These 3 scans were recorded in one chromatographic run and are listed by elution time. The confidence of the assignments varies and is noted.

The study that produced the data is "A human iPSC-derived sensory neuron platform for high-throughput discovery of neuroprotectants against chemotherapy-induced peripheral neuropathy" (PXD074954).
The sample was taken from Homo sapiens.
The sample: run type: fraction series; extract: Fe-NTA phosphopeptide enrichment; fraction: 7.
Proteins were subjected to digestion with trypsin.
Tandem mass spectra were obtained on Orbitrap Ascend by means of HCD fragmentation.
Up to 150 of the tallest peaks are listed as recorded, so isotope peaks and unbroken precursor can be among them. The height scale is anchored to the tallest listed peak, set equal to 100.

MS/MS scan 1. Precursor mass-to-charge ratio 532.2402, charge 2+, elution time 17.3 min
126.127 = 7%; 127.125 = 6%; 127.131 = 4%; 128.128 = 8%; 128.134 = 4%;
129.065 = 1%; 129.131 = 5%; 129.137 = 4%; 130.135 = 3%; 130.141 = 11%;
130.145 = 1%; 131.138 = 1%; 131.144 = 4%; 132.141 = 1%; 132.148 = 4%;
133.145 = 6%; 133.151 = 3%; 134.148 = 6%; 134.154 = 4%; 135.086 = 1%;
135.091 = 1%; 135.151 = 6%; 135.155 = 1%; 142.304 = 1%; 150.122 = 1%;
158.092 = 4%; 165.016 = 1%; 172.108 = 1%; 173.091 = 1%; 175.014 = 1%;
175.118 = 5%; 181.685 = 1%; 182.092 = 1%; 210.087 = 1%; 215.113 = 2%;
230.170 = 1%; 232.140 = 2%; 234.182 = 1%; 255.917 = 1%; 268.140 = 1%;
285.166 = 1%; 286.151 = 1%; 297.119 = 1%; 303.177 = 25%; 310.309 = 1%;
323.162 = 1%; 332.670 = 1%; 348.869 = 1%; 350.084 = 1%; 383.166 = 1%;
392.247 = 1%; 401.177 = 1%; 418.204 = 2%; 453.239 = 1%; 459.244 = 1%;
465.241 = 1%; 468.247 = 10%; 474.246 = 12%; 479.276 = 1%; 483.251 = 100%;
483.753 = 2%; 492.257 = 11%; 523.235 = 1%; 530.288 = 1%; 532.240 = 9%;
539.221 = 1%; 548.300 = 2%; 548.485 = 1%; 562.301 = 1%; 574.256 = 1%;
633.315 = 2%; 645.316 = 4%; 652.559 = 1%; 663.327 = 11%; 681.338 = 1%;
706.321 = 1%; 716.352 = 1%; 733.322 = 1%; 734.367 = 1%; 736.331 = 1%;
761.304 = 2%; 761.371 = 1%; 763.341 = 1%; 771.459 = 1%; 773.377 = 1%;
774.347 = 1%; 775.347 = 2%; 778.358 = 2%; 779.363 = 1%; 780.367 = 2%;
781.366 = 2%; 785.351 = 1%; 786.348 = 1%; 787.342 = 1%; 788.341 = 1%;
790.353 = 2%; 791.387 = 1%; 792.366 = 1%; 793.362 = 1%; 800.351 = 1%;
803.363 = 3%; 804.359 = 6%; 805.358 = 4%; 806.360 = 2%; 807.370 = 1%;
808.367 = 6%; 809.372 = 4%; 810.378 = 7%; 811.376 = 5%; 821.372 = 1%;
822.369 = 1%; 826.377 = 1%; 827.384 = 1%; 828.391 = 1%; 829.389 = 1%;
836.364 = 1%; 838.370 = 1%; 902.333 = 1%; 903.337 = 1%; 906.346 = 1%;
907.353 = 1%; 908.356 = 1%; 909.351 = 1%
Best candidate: (tmtpro)-SSS(ph)DAGR (prob. 55%); (tmtpro)-SS(ph)SDAGR (prob. 40%)
The doubt is over which residue is modified.
Precursor neutral mass: 1062.466 Da
Fragment matches (top candidate):
126.127 tag reporter
127.125 tag reporter
127.131 tag reporter
128.128 tag reporter
128.134 tag reporter
129.065 internal AG
129.131 tag reporter
129.137 tag reporter
130.135 tag reporter
130.141 tag reporter
130.145 tag reporter
131.138 tag reporter
131.144 tag reporter
132.141 tag reporter
132.148 tag reporter
133.145 tag reporter
133.151 tag reporter
134.148 tag reporter
134.154 tag reporter
135.151 tag reporter
135.155 tag reporter
158.092 y1-NH3
175.118 y1
215.113 y2-NH3
232.140 y2
285.166 y3-H2O
286.151 y3-NH3
303.177 y3
392.247 b1
401.177 y4-NH3
418.204 y4
479.276 b2
483.251 p-H3PO4 2+
483.753 p-H3PO4 2+ 13C
523.235 p-H2O 2+
532.240 p 2+
548.300 b3-H3PO4
574.256 y6-H3PO4
663.327 b4-H3PO4
734.367 b5-H3PO4
761.304 b4
791.387 b6-H3PO4

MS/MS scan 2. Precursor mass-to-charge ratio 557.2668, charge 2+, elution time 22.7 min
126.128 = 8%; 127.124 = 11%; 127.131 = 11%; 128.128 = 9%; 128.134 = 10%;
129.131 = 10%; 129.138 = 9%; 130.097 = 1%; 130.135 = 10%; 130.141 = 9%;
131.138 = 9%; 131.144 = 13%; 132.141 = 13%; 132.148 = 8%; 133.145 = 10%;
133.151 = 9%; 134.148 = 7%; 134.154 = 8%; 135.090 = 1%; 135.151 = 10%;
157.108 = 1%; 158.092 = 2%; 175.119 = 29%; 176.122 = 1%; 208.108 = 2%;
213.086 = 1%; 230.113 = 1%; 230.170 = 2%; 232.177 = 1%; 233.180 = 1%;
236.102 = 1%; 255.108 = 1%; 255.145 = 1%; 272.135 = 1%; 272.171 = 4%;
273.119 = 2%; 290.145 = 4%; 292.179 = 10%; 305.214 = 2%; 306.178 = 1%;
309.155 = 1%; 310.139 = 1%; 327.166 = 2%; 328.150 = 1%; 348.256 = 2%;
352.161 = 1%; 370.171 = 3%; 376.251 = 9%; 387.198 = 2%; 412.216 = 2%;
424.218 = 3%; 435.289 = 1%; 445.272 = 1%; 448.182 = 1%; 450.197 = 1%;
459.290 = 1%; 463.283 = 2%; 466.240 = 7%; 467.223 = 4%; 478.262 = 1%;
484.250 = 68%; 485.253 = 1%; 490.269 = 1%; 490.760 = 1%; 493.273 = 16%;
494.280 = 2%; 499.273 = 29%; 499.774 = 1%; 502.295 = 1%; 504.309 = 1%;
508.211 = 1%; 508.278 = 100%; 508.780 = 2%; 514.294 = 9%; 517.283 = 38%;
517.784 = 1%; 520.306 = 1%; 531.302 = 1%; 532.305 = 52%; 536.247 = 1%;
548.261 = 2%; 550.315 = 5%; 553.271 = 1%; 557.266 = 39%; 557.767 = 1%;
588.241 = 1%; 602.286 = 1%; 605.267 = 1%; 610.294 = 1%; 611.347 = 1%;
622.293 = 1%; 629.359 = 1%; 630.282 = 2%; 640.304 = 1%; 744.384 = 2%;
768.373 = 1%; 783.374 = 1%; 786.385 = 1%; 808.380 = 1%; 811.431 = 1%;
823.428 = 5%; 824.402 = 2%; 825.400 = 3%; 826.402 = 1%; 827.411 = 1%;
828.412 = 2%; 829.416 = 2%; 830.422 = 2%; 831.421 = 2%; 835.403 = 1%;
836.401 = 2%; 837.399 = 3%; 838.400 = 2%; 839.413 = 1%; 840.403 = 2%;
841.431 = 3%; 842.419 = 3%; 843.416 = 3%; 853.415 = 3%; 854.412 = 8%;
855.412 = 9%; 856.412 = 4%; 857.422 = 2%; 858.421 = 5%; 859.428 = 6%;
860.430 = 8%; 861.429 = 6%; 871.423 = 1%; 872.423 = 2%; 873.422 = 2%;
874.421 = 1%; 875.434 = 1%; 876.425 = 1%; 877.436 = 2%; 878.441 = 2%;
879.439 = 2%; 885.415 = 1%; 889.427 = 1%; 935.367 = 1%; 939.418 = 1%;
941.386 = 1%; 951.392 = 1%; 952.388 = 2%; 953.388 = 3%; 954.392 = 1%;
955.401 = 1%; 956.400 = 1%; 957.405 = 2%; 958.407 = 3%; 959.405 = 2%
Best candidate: (tmtpro)-ASS(ph)PPDR (prob. 99%)
Explained intensity: 66%
Backbone bonds with an ion: 6 of 6
Precursor neutral mass: 1112.519 Da
Residues the ladder does not order: none
Fragment matches:
126.128 tag reporter
127.124 tag reporter
127.131 tag reporter
128.128 tag reporter
128.134 tag reporter
129.131 tag reporter
129.138 tag reporter
130.135 tag reporter
130.141 tag reporter
131.138 tag reporter
131.144 tag reporter
132.141 tag reporter
132.148 tag reporter
133.145 tag reporter
133.151 tag reporter
134.148 tag reporter
134.154 tag reporter
135.151 tag reporter
157.108 y1-H2O
158.092 y1-NH3
175.119 y1
176.122 y1 13C
213.086 internal PD
272.135 y2-H2O
273.119 y2-NH3
290.145 y2
305.214 intact tag
310.139 internal PPD
348.256 a1
370.171 y3-NH3
376.251 b1
387.198 y3
435.289 a2
445.272 b2-H2O
463.283 b2
466.240 y4-H2O
467.223 y4-NH3
484.250 y4
485.253 y4 13C
508.278 p-H3PO4 2+
508.780 p-H3PO4 2+ 13C
532.305 b3-H3PO4
548.261 p-H2O 2+
553.271 y5-H3PO4
557.266 p 2+
557.767 p 2+ 13C
602.286 a3
629.359 b4-H3PO4
630.282 b3
640.304 y6-H3PO4
841.431 b6-H3PO4
939.418 b6

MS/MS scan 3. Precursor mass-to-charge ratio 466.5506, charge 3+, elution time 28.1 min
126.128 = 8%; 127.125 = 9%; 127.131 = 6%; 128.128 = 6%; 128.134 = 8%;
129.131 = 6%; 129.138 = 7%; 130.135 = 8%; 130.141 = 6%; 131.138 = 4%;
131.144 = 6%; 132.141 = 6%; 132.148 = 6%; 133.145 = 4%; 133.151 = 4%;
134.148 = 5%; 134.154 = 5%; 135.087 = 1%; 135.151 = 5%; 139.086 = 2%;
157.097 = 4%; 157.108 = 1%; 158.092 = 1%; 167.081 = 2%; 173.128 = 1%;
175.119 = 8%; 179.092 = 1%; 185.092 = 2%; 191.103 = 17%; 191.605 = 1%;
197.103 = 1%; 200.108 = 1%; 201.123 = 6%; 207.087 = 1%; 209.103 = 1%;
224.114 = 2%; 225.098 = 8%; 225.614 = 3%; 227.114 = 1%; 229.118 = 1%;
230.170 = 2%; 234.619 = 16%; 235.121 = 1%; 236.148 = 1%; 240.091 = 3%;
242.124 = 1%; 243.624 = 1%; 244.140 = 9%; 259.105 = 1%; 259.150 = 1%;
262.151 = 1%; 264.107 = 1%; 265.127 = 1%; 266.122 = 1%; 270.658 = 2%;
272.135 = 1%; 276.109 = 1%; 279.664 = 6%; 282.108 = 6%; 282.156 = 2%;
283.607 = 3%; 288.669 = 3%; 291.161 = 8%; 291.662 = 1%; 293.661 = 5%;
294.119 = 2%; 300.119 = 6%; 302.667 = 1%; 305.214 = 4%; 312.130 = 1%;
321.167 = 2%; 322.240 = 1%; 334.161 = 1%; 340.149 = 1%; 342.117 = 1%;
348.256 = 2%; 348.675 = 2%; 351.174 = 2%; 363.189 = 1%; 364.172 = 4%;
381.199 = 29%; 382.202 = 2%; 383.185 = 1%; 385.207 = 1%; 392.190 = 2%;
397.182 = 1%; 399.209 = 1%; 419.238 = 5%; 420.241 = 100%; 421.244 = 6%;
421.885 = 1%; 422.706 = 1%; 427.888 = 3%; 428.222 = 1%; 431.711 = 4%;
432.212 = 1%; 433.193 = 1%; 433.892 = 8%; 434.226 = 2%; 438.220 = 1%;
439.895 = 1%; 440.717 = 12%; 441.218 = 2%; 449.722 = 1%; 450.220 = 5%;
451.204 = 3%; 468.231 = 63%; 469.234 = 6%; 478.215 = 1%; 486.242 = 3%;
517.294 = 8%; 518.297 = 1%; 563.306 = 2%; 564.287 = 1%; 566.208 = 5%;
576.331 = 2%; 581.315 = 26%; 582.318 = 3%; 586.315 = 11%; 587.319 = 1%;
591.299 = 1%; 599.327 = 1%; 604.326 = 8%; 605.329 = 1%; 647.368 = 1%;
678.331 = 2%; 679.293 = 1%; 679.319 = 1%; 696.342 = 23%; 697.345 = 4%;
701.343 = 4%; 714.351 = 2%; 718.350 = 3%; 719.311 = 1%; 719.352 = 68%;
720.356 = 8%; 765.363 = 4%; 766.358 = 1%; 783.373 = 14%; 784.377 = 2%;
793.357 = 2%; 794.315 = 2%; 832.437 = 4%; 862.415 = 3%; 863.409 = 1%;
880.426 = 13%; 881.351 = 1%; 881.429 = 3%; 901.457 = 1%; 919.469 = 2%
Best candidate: (tmtpro)-DPSDLSHS(ph)R (prob. 99%)
Explained intensity: 85%
Backbone bonds with an ion: 8 of 8
Precursor neutral mass: 1396.630 Da
Residues the ladder does not order: none
Fragment matches:
126.128 tag reporter
127.125 tag reporter
127.131 tag reporter
128.128 tag reporter
128.134 tag reporter
129.131 tag reporter
129.138 tag reporter
130.135 tag reporter
130.141 tag reporter
131.138 tag reporter
131.144 tag reporter
132.141 tag reporter
132.148 tag reporter
133.145 tag reporter
133.151 tag reporter
134.148 tag reporter
134.154 tag reporter
135.151 tag reporter
157.097 internal PS-CO
157.108 y1-H2O
158.092 y1-NH3
167.081 internal PS-H2O
173.128 internal LS-CO
175.119 y1
185.092 internal PS
191.103 y3-H3PO4 2+
191.605 y3-H3PO4 2+ 13C
197.103 internal SH-CO
201.123 internal LS
207.087 internal SH-H2O
225.098 internal SH
229.118 internal DL
234.619 y4-H3PO4 2+
235.121 y4-H3PO4 2+ 13C
240.091 y3 2+
244.140 y2-H3PO4
282.108 internal PSD-H2O
283.607 y4 2+
291.161 y5-H3PO4 2+
291.662 y5-H3PO4 2+ 13C
300.119 internal PSD
305.214 intact tag
340.149 y5 2+
342.117 y2
348.675 y6-H3PO4 2+
381.199 y3-H3PO4
382.202 y3-H3PO4 13C
392.190 y7-H3PO4 2+
420.241 b1
421.244 b1 13C
433.892 p-H3PO4 3+
434.226 p-H3PO4 3+ 13C
440.717 y8-H3PO4 2+
441.218 y8-H3PO4 2+ 13C
468.231 y4-H3PO4
469.234 y4-H3PO4 13C
517.294 b2
518.297 b2 13C
566.208 y4
576.331 a3
581.315 y5-H3PO4
582.318 y5-H3PO4 13C
586.315 b3-H2O
587.319 b3-H2O 13C
604.326 b3
605.329 b3 13C
679.293 y5
696.342 y6-H3PO4
697.345 y6-H3PO4 13C
701.343 b4-H2O
719.352 b4
720.356 b4 13C
783.373 y7-H3PO4
784.377 y7-H3PO4 13C
794.315 y6
832.437 b5
880.426 y8-H3PO4
881.351 y7
881.429 y8-H3PO4 13C
901.457 b6-H2O
919.469 b6